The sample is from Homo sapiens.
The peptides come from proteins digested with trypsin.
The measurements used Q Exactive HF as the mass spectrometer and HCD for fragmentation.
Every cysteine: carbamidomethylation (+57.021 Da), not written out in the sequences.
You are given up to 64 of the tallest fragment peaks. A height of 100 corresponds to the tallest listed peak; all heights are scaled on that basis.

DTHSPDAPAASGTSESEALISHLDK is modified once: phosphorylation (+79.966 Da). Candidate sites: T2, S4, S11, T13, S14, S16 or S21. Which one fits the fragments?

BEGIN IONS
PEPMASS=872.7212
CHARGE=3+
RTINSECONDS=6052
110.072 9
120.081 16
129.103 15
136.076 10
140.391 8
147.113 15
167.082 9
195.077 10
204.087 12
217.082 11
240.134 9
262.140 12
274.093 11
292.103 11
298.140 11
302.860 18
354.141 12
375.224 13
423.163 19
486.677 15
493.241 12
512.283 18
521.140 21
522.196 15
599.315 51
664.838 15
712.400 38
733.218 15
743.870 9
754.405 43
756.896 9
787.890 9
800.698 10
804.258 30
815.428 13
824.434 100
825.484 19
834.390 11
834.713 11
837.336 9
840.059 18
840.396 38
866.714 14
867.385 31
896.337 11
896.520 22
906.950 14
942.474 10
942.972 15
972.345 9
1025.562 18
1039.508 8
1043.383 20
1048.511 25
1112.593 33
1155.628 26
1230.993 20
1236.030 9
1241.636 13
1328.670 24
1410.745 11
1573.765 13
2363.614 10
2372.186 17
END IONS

The site is S4, that is, DTHS(+79.97)PDAPAASGTSESEALISHLDK. What is seen for b2 at 217.082 and b3 at 354.141 fits S4 and does not fit T2. The evidence from b4 at 521.140, b7 at 804.258 and y21^2+ at 1048.511 fits S4 and not S11. ion(s): b4 at 521.140, b7 at 804.258 and y21^2+ at 1048.511 | fits: S4 | does not fit: T13.

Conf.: confident, 99%
Matched peaks: Imm-H = 110.072 | y1-H2O = 129.103 | y1 = 147.113 | b2 = 217.082 | internal APA = 240.134 | y2 = 262.140 | b3 = 354.141 | y3 = 375.224 | b4-H3PO4 = 423.163 | b9^2+ = 486.677 | y4 = 512.283 | b4 = 521.140 | b10^2+ = 522.196 | y5 = 599.315 | y12^2+ = 664.838 | y6 = 712.400 | b6 = 733.218 | y14^2+ = 743.870 | y23^3+ = 800.698 | b7 = 804.258 | y7 = 825.484 | parent-H3PO4^3+ = 840.059 | parent-H3PO4^3+ iso1 = 840.396 | parent-H2O^3+ = 866.714 | b18^2+ = 896.337 | y8 = 896.520 | y18^2+ = 906.950 | y19^2+ = 942.474 | y19^2+ iso1 = 942.972 | b9 = 972.345 | y9 = 1025.562 | y21-H2O^2+ = 1039.508 | b10 = 1043.383 | y21^2+ = 1048.511 | y10 = 1112.593 | y11 = 1241.636 | y12 = 1328.670 | y15 = 1573.765